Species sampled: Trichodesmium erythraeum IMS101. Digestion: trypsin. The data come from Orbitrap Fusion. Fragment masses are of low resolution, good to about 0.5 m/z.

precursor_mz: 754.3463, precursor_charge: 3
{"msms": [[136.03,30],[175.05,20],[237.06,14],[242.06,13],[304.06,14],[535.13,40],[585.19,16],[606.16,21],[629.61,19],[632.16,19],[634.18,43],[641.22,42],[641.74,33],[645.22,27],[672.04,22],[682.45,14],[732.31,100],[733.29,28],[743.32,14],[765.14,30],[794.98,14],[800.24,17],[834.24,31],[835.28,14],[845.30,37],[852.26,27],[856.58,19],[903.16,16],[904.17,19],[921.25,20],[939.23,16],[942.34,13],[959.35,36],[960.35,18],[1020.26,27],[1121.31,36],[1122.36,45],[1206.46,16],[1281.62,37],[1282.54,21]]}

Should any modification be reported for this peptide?
Yes, the peptide has cyclisation to pyroglutamate on the N-terminus.

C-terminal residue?
Arginine (R)

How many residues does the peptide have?
20 amino acid residues.

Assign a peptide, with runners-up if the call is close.
- (pyro)-QGNDHVMSSVTYNLSNNLER (prob. 0.99)

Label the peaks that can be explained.
136.03 immonium Y | 175.05 y1 | 304.06 y2 | 535.13 b5 | 606.16 a6 | 634.18 b6 | 645.22 y5 | 732.31 y6 | 733.29 y6 iso1 | 765.14 b7 or b14^2 | 800.24 b15-17^2 or b15-18^2 | 834.24 b8-18 | 835.28 b8-18 iso1 | 845.30 y7 | 852.26 b8 | 921.25 b9-18 | 939.23 b9 | 942.34 y8-17 | 959.35 y8 | 960.35 y8 iso1 | 1020.26 b10-18 | 1122.36 y9 | 1206.46 y10-17

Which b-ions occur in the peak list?
b5, b6, b8 and b9.

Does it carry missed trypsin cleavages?
No missed cleavages.

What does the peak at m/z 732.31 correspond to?
The peak at m/z 732.31 is the ion y6, which here means the last 6 residues (SNNLER), charge 1+.

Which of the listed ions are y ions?
y1, y2, y5, y6, y7, y8 and y9.